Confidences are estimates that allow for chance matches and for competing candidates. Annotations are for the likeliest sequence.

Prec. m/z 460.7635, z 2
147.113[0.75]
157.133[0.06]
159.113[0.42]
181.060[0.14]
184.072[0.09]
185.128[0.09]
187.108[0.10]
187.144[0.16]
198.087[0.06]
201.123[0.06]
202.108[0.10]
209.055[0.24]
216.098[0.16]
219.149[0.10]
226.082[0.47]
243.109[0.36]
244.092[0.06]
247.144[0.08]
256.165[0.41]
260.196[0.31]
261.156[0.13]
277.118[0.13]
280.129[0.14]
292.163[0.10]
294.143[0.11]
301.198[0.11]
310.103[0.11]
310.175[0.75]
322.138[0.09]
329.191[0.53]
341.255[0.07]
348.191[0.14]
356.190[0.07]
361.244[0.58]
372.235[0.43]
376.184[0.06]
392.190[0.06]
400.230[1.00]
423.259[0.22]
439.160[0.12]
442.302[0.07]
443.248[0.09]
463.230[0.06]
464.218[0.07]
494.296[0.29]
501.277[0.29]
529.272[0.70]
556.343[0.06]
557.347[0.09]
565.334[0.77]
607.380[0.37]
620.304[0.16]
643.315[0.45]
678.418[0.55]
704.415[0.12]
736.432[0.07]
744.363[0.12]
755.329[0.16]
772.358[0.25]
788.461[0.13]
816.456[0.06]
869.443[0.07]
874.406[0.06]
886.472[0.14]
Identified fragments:
* 147.113 = y_1+ +K
* 310.175 = y_2+ +Y
* 423.259 = y_3+ +I
* 494.296 = y_4+ +A
* 565.334 = y_5+ +A
* 678.418 = y_6+ +L
* 243.109 = b_2+ +NQ
* 356.190 = b_3+ +L
* 292.163 = y_2-H2O+
* 226.082 = b_2-NH3+
* 256.165 = LAA internal
* 348.191 = AIY internal
Possible peptides:
* NQLAAIYK (confident, 99%)
Formula: C42H69N11O12
Calculated mass: 919.5127 Da
Precursor mass error: -0.3 ppm
Matched intensity: 34%
Bonds covered: 6 of 7
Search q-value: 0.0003
Observed mass: 919.512 Da
Residues the ladder does not order: N1-Q2

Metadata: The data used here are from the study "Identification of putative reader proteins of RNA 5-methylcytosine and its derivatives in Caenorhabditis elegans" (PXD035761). The sample comes from Caenorhabditis elegans. Protein digestion was performed with trypsin. Acquisition was done on Q Exactive. Where isotope peaks gave a fragment's charge, it was converted to its singly charged m/z.